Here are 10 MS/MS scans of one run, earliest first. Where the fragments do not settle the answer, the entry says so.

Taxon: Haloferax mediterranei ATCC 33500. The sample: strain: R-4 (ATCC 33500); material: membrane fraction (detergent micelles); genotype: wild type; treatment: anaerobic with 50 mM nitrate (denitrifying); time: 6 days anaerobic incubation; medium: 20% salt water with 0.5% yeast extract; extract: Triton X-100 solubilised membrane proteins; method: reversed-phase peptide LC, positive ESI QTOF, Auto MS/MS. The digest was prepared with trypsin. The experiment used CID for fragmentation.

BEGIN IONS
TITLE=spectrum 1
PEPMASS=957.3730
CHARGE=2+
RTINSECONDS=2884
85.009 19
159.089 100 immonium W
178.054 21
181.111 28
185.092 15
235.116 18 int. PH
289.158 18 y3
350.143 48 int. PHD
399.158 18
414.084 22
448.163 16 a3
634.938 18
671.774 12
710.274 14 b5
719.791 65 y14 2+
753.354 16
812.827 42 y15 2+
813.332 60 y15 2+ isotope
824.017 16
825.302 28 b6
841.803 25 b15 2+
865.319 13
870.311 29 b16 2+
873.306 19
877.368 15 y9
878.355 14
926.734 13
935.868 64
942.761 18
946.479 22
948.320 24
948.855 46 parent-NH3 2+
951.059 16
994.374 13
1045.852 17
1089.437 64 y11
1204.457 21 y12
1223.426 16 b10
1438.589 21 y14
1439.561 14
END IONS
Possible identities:
1) (+43.01)-MDWPHDPDGEEGSEGGR	uncertain

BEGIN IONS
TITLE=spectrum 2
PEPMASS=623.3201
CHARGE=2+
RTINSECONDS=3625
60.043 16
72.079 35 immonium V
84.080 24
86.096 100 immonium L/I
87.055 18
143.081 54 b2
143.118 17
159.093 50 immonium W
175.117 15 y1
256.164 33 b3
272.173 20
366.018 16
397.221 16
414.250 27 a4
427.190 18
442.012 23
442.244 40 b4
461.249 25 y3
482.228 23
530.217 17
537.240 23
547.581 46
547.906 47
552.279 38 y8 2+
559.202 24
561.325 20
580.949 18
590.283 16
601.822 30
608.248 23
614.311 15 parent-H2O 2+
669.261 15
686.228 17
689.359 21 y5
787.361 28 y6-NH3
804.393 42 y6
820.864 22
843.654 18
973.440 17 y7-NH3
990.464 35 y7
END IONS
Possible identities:
1) AALWDEVK(+43.01)DR	probable
Mods: carbamylation on K8
Calculated mass: 1244.6150 Da
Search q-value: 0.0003
Order not fixed by the main ion series: E6-V7, K8-D9

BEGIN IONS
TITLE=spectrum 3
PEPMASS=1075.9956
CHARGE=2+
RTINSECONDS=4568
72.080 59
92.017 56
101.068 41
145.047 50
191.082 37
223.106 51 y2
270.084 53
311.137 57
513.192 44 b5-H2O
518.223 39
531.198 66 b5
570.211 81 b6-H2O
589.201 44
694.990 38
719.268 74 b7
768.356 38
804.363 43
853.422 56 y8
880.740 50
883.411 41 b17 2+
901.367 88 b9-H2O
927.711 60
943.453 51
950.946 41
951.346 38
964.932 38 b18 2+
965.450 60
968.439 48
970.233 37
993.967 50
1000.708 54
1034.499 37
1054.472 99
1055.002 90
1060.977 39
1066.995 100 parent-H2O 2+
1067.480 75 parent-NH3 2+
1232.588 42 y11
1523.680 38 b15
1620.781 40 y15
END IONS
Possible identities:
1) ESAQDGMSIELHPGAK(+43.01)AYFG	uncertain

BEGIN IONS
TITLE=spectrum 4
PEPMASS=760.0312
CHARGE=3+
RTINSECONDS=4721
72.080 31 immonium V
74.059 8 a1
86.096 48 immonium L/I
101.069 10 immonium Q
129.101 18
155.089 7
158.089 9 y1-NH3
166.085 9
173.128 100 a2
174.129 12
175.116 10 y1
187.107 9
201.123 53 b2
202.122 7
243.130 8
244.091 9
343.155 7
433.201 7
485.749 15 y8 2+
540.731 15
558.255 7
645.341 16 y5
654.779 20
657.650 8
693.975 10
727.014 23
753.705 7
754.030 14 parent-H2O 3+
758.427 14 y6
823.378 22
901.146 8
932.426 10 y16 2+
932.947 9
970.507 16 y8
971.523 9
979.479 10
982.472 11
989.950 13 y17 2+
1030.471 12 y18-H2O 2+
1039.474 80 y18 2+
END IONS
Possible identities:
1) TVVDGEQVVDLDPDIGYLHR plus a potassium ion in place of a proton (+37.956 Da), site not determined	uncertain

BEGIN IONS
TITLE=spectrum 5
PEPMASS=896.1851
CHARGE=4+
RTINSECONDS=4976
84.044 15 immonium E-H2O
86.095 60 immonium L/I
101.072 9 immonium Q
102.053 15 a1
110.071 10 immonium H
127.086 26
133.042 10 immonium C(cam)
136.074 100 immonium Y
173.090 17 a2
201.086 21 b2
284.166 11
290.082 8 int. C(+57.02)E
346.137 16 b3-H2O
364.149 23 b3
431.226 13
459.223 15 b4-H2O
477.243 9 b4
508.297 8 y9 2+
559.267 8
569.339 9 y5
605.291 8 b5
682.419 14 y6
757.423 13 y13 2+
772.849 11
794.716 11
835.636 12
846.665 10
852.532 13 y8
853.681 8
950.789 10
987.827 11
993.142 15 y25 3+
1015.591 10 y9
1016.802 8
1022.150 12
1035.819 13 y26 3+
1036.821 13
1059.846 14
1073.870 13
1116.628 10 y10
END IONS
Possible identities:
1) EAYLQQNAFHPTDTYC(+57.02)EPEK(+43.01)TYGILTAIHK	uncertain

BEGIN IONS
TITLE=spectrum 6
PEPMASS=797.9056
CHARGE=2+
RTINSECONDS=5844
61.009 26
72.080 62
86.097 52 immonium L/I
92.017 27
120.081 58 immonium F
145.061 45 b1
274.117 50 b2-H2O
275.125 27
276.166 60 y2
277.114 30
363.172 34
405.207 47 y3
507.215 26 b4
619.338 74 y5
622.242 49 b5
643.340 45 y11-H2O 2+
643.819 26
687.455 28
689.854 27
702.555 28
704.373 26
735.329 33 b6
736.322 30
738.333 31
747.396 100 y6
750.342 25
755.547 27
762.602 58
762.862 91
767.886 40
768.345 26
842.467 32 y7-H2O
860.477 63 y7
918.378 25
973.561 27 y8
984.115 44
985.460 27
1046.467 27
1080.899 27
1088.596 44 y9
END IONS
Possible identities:
1) (+43.01)-TFNTDLLQTLETR	probable
Mods: carbamylation on the N-terminus
Calculated mass: 1593.7999 Da
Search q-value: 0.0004
Order not fixed by the main ion series: F2-T4, T9-L10, T12-R13

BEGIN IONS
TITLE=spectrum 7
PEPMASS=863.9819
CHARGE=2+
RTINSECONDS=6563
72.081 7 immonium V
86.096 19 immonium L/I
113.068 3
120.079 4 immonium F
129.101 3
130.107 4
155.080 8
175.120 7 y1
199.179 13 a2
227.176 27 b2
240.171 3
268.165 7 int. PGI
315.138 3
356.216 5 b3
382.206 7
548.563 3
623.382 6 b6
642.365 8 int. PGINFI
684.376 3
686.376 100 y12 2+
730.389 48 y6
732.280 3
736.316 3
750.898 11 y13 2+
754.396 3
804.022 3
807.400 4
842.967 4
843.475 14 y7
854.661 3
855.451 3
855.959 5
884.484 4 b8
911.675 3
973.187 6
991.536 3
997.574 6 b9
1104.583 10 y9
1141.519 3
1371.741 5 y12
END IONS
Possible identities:
1) LLEPGINFIPPFVS(+27.99)R	outside chance

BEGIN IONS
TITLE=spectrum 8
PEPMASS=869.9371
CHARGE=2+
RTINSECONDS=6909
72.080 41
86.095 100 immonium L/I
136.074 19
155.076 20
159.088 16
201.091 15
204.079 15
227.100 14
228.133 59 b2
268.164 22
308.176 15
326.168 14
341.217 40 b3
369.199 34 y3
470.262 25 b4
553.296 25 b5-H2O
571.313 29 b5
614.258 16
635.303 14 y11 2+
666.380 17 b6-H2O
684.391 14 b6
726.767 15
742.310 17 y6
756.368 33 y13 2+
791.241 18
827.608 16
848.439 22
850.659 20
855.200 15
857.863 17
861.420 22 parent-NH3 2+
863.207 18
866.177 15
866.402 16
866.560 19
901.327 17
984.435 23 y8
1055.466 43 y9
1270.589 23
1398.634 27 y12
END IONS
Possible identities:
1) (+43.01)-AILETLAEIEEDGHR	probable
Mods: carbamylation on the N-terminus
Calculated mass: 1737.8533 Da
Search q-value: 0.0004
Order not fixed by the main ion series: A1-I2, E8-I9, E10-D12, G13-R15

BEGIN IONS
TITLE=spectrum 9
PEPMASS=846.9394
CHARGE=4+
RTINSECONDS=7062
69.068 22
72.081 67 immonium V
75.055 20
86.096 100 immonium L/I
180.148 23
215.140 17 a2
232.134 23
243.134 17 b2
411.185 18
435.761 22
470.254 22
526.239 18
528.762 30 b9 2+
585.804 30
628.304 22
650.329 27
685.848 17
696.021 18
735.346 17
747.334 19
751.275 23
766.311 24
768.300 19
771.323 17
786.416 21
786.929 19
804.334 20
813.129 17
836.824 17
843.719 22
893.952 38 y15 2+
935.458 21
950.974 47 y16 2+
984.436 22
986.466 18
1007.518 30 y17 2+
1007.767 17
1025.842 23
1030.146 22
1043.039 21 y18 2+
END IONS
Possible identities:
1) LEEEKAEQVIEALNTDLADAYVLYHQLHK isolated at M+2	uncertain

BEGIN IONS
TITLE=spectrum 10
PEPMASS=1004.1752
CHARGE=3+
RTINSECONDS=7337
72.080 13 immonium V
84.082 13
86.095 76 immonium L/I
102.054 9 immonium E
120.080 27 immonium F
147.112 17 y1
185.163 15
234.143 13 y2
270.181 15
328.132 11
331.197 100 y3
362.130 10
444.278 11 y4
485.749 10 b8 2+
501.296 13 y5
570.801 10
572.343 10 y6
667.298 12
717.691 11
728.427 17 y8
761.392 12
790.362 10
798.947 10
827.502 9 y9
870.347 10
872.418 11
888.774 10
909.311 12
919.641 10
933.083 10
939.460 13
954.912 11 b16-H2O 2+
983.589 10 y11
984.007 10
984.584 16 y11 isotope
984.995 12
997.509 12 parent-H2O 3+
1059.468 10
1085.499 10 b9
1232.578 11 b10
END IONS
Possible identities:
1) RDEVEELVDFIDSYESVGVVGVAGIPSK isolated at M+2	probable
Mods: none
Calculated mass: 3007.5026 Da
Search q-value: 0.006
Order not fixed by the main ion series: R1-V8, I11-V17, G18-V19, G21-V22